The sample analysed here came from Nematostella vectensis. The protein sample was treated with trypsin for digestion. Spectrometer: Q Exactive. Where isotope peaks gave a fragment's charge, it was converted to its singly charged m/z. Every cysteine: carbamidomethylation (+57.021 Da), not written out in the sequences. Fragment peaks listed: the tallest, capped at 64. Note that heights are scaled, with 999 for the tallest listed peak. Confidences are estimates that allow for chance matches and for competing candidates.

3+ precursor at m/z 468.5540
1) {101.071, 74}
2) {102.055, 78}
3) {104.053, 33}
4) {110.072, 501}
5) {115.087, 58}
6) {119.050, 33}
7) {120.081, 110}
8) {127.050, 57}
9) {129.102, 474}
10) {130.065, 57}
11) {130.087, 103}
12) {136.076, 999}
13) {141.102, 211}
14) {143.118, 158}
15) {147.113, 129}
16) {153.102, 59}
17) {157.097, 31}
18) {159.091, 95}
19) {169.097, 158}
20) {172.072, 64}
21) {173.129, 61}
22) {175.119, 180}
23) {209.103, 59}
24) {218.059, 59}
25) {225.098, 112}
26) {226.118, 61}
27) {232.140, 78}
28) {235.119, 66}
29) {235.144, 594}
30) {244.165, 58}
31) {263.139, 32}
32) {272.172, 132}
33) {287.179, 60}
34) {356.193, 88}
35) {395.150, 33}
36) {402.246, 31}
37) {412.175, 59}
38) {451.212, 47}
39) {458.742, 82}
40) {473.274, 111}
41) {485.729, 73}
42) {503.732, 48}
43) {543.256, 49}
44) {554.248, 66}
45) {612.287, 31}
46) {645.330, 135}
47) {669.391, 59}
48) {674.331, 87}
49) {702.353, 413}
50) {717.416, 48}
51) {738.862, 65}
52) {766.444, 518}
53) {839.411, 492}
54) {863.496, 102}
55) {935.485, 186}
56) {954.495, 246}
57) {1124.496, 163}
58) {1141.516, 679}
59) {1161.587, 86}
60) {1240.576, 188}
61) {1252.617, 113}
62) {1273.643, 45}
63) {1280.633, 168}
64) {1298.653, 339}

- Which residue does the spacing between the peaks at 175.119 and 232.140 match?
  A gap of 57.021 fits glycine (G), residue mass 57.021.

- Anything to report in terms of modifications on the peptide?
  No modifications to list.

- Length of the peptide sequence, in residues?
  Number of residues: 13.

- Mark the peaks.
  - y1, 175.119
- y2, 232.140
- y4, 402.246
- y6, 645.330
- y7, 702.353
- y8, 839.411
- y9^2+, 485.729
- y11, 1141.516
- y12, 1240.576
- b2, 263.139
- y11-NH3, 1124.496
- y12-NH3^2+, 612.287
- a2, 235.144
- internal-VG-CO, 129.102
- internal-VG, 157.097
- internal-GN, 172.072
- immonium E, 102.055
- immonium M, 104.053
- immonium H, 110.072
- immonium Y, 136.076

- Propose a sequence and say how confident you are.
  YVGNMHGNEAVGR (prob. 99%)

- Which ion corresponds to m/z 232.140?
  m/z 232.140 is labelled y2, which refers to the last 2 residues (GR), charge 1+.

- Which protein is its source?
  Peptidase M14 domain-containing protein (NEMVEDRAFT_v1g50259, A7S4K6), residues 57 to 69.

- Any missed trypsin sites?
  It has none.

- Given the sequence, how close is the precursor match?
  A theoretical m/z of 468.5543 puts the error at -0.7 ppm.